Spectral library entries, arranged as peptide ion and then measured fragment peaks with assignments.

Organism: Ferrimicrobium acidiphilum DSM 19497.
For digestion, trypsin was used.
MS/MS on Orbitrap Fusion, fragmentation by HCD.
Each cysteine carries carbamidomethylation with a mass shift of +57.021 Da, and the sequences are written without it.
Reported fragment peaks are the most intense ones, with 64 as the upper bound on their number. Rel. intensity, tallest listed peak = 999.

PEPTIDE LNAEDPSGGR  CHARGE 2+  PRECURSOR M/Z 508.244
473.247 <999> = y5
788.356 <602> = y8
228.134 <357> = b2
187.108 <320>
588.274 <312> = y6
717.320 <194> = y7
801.348 <163>
902.393 <152> = y9
383.194 <132>
978.701 <115>
609.725 <111>
435.364 <101>
171.282 <101>
211.107 <93> = b2-NH3
245.661 <92>
143.135 <83>
121.189 <64>
99.815 <58>
Confidence: firm, 99%

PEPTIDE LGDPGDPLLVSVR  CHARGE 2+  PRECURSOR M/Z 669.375
526.809 <999> = y10++
783.509 <870> = y7
1052.611 <320> = y10
555.241 <227> = b6
270.108 <216> = internal GDP
955.557 <163> = y9
361.219 <146> = y3
286.139 <142> = b3
584.322 <111> = y11++
898.537 <105> = y8
460.288 <102> = y4
385.135 <83> = internal DPGD
573.371 <70> = y5
1224.661 <61> = y12
977.531 <49> = b10
392.257 <42> = y7++
660.367 <38> = precursor-H2O++
878.465 <37> = b9
171.112 <33> = b2
440.213 <31> = b5
686.454 <31> = y6
593.329 <30> = internal PGDPLL
765.380 <24> = b8
692.397 <23>
383.192 <22> = b4
1167.627 <19> = y11
155.081 <19> = internal PG
175.118 <18> = y1
442.157 <15>
449.773 <15> = y8++
214.155 <13>
274.186 <12> = y2
879.454 <11>
185.092 <11>
537.232 <11> = b6-H2O
480.240 <11>
844.916 <11>
324.227 <11> = internal PLL
1042.565 <10>
Confidence: firm, 99%